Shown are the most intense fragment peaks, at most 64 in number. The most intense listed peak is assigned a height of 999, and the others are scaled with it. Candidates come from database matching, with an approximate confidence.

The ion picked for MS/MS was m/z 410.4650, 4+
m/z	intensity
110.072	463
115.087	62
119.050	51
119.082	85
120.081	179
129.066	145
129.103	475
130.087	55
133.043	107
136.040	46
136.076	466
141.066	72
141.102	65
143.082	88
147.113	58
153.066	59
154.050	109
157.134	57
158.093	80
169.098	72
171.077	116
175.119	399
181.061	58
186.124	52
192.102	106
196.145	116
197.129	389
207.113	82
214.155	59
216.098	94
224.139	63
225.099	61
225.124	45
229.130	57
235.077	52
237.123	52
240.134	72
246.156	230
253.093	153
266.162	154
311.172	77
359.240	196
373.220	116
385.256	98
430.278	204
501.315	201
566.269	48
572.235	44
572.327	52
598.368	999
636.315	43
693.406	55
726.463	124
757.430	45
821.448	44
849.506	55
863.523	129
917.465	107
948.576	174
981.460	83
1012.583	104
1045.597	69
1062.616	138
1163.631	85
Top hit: QLSM(+15.99)NADHKPAALAR
Match confidence: 99%
PTMs: oxidation on M4 | Molecular formula: C68H115N23O22S | Calculated mass: 1637.8308 Da | Explained intensity: 49% | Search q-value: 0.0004
Interpreted peaks: 110.072 -> imm. H; 115.087 -> int. AA-28; 141.102 -> int. PA-28; 143.082 -> int. AA; 158.093 -> y1-17; 169.098 -> int. PA; 175.119 -> y1; 214.155 -> a2; 224.139 -> b2-18; 225.099 -> int. DH-28; 225.124 -> b2-17; 229.130 -> y2-17; 235.077 -> int. SM(+15.99); 240.134 -> int. PAA; 246.156 -> y2; 253.093 -> int. DH; 266.162 -> int. HK; 311.172 -> b3-18; 359.240 -> y3; 430.278 -> y4; 501.315 -> y5; 598.368 -> y6; 726.463 -> y7; 863.523 -> y8; 1163.631 -> y11

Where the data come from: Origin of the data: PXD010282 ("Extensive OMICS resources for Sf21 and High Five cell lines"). Species in the dataset: Spodoptera frugiperda and Trichoplusia ni. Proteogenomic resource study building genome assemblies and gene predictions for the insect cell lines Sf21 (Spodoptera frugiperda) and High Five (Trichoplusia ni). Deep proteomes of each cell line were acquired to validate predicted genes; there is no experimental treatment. Sample details: strain: Sf21; material: cells; extract: tryptic peptides, high pH reversed-phase prefractionated; method: MaxQuant Andromeda peak list, HCD FTMS. Cleaved with trypsin. Fragments with a clear isotope pattern were recalculated as singly charged ions.